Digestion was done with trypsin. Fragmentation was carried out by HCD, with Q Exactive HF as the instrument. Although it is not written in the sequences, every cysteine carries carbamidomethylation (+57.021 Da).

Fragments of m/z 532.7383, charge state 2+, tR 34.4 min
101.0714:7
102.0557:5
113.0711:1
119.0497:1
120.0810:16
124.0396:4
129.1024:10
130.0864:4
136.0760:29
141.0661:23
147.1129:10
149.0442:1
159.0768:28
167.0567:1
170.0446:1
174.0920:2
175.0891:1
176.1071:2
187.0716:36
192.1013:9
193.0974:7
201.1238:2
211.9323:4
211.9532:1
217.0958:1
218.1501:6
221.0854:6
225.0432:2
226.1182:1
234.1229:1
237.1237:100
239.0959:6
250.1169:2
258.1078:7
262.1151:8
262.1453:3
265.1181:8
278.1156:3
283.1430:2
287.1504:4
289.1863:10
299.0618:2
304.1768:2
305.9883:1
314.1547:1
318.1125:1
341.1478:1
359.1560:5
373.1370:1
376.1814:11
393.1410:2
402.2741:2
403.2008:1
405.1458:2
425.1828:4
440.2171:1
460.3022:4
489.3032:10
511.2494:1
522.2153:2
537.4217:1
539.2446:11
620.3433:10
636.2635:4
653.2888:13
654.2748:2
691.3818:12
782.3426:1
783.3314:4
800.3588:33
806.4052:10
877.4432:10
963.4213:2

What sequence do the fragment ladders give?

The neutral mass of the precursor (m/z 532.7383, 2+) is 1063.462 Da.

y series from the C-terminal end, starting value H2O + H+ (19.018):
y1 147.1129: +128.0951 = K
y3 376.1814: +229.0685 = a gap that may be D + N (this step gives no order)
y4 539.2446: +163.0632 = Y
y5 653.2888: +114.0442 = N
y6 800.3588: +147.0700 = F
y7 963.4213: +163.0625 = Y
From the final y ion to the full peptide (MH+): 101.05 = T

What the steps support is TYFNY[gap 229.0685]K; they leave the rest open.

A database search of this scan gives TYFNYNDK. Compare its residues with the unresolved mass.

The gap of 229.0685 is ND, calculated 229.070.
Peptide mass: 1063.461 Da (calculated).

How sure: high, 99%
Annotated peaks:
  237.12 a2
  800.36 y6
  136.08 Imm-Y
  120.08 Imm-F
  653.29 y5
  376.18 y3
  539.24 y4
  147.11 y1
  129.10 y1-18
  265.12 b2
  359.16 y3-17
  425.18 YFN internal
  636.26 y5-17
  783.33 y6-17
  130.09 y1-17
  278.12 NY internal
  393.14 YND internal
  250.12 NY-28 internal
  963.42 y7
  522.22 y4-17
  782.34 y6-18